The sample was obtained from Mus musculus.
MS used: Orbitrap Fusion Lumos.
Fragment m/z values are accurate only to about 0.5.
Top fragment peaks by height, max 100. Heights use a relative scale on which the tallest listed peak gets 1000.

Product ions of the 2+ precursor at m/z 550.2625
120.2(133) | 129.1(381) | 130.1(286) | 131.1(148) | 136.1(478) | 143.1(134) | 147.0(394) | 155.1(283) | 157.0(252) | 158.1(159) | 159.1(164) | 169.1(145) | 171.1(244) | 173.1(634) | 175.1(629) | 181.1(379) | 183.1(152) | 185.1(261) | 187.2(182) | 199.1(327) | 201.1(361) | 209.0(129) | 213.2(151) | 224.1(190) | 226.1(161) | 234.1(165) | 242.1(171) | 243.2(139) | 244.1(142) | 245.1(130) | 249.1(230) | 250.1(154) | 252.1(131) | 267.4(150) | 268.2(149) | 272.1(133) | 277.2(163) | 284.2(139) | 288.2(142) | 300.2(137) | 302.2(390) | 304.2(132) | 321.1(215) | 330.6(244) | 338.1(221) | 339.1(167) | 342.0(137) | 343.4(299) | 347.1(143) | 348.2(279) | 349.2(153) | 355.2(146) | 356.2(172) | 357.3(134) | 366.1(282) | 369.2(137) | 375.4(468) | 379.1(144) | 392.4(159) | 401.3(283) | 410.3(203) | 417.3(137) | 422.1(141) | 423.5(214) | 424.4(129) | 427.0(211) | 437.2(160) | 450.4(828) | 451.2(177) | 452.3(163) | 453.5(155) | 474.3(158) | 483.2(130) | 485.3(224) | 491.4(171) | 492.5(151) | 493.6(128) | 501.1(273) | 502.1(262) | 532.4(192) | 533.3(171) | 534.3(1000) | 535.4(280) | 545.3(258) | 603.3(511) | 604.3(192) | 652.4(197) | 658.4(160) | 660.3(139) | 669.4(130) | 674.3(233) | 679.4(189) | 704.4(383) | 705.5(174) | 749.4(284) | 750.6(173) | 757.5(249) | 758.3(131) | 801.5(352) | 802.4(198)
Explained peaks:
175.1  y1 +R
338.1  y2 +Y
437.2  y3 +V
534.3  y4 +P
450.4  y7++ +PTS(+79.97)
201.1  b2 +LS
603.3  y5-H3PO4
302.2  y5-H3PO4++
704.4  y6-H3PO4
801.5  y7-H3PO4
183.1  b2-H2O
173.1  a2
136.1  immonium Y
535.4  y4 isotope
604.3  y5-H3PO4 isotope
705.5  y6-H3PO4 isotope
Leading candidate: LSPTS(+79.97)PVYR (high, 95%)
Modifications: phosphorylation on S5 | Elemental formula: C46H75N12O17P | Calculated monoisotopic mass: 1098.5111 Da | Mass error: -0.6 ppm | Matched intensity: 29% | Protein: Microtubule-associated tumor suppressor candidate 2 homolog (Mtus2, Q3UHD3) | Organism: Mus musculus | Measured neutral mass: 1098.510 Da | Residues whose order the peaks leave open: L1-S2, P3-S5